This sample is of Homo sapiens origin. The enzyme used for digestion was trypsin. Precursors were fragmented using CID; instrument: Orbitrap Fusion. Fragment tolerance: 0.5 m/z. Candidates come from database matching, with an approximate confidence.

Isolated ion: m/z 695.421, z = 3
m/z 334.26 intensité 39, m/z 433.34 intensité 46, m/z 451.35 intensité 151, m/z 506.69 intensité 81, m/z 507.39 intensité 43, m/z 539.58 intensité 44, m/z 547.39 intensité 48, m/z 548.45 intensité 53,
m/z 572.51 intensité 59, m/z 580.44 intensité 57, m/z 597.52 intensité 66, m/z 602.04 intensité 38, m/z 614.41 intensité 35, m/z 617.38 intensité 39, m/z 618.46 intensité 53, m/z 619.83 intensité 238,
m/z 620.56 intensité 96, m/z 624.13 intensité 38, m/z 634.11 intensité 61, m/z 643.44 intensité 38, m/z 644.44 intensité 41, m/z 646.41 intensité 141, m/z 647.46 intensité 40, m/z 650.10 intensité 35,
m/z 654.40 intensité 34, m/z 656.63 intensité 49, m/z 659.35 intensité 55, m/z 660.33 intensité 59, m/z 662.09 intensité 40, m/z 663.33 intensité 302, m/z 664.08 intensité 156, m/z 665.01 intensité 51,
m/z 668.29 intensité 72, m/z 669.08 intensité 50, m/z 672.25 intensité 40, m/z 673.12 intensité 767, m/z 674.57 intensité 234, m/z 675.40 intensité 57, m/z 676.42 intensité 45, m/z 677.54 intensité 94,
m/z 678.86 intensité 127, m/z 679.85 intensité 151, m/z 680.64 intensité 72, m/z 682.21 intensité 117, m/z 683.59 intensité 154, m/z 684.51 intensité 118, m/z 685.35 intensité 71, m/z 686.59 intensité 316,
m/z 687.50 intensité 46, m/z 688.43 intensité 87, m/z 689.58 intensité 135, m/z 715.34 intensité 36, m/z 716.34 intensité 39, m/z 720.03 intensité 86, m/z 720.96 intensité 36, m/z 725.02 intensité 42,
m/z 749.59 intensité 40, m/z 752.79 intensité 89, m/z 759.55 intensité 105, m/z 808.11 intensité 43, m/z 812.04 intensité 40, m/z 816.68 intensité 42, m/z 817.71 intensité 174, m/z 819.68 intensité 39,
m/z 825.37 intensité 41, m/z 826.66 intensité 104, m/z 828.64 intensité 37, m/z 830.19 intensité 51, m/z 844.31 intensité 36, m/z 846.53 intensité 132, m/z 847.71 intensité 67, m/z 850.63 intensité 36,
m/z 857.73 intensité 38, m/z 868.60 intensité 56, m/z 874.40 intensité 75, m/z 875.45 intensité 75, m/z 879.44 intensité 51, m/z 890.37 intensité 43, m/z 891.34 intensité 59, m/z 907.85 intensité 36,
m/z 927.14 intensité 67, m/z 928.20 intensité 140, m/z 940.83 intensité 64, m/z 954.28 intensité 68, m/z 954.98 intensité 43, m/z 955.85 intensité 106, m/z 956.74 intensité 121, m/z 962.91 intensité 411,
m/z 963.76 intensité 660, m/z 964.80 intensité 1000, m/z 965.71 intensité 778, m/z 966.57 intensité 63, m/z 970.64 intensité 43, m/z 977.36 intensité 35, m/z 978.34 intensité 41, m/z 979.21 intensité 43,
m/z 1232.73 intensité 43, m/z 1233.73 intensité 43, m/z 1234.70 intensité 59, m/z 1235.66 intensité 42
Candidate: (tmtpro)-QNVLSPEK(tmtpro)EK(tmtpro)
Reliability: 90%
Not ruled out: none
Modified residues: a TMTpro tag on the N-terminus, a TMTpro tag on K8 and a TMTpro tag on K10
Theoretical neutral mass: 2083.2459 Da
Intensity explained: 18%
Bonds covered: 7 of 9
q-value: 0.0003
Species: Homo sapiens
Observed mass: 2083.241 Da
Residues the ladder does not order: P6-K8
Ions assigned: 663.33 [y6^2+]; 619.83 [y5^2+]; 817.71 [b9^2+ or y9-H2O^2+]; 451.35 [y1]; 646.41 [b3]; 689.58 [parent-H2O^3+]; 846.53 [b5]; 759.55 [b4]; 826.66 [y9^2+]; 752.79 [b8^2+]; 720.03 [y7^2+]; 847.71 [b5 M+1]; 580.44 [y2]; 618.46 [a3]; 547.39 [b2]; 647.46 [b3 M+1]